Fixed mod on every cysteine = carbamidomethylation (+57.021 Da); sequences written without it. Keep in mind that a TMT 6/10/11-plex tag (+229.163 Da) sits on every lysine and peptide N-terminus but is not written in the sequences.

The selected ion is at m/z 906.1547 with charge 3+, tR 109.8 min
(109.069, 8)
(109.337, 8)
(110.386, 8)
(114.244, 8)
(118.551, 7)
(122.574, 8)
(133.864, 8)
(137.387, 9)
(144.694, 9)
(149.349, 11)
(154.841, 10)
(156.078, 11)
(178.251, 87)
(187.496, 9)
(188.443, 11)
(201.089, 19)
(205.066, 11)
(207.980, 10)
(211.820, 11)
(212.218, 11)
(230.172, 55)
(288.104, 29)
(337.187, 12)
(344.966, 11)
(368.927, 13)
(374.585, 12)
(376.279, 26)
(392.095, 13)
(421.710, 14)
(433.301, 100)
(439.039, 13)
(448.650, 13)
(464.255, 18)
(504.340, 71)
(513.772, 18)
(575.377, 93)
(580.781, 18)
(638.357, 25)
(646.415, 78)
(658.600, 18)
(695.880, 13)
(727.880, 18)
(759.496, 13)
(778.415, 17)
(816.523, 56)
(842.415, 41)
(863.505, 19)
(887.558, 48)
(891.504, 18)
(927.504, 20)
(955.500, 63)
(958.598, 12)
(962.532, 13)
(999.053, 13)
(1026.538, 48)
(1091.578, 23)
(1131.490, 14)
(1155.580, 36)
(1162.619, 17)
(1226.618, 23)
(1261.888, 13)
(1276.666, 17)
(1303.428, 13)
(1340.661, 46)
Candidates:
#1 FFNM[+15.9949]GIAEANLM[+15.9949]GTAAGLAAAGK | 0.99
Modified residues: oxidation on M4 and oxidation on M12 | Elemental formula: C114[13C]8H196N28[15N]2O35S2 | Theoretical neutral mass: 2715.4130 Da | Bond coverage: 16 of 22 | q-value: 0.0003 | Protein match: Transketolase central region (Dhaf_4744, B8FYY7) | Protein positions: 48-70 | Measured neutral mass: 2715.442 Da | Order not fixed by the main ion series: F1-N3, M4-G5, L11-T14
Fragment ions: 376.279 y1 +K, 433.301 y2 +G, 504.340 y3 +A, 575.377 y4 +A, 646.415 y5 +A, 759.496 y6 +L, 816.523 y7 +G, 887.558 y8 +A, 958.598 y9 +A, 638.357 b3 +FFN, 842.415 b5 +M[+15.9949]G, 955.500 b6 +I, 1026.538 b7 +A, 1155.580 b8 +E, 1226.618 b9 +A, 1340.661 b10 +N, 778.415 b5-CH4SO, 891.504 b6-CH4SO, 1091.578 b8-CH4SO, 1162.619 b9-CH4SO, 1276.666 b10-CH4SO, 927.504 a6, 201.089 internal AE, 205.066 internal M[+15.9949]G, 230.172 whole tag

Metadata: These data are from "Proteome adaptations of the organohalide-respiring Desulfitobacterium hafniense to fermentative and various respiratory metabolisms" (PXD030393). The sample originates from Desulfitobacterium hafniense DCB-2. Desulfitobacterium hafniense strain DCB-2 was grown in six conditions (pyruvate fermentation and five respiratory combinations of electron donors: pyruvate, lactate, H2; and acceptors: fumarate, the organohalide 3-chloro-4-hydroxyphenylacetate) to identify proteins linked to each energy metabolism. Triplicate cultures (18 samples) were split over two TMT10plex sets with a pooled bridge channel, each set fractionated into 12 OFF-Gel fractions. The sample: strain: DCB-2; material: cells; extract: OFF-Gel peptide fraction; fraction: 05. Proteolytic enzyme: trypsin. The instrument in this experiment was Orbitrap Fusion Lumos; ions were fragmented by HCD.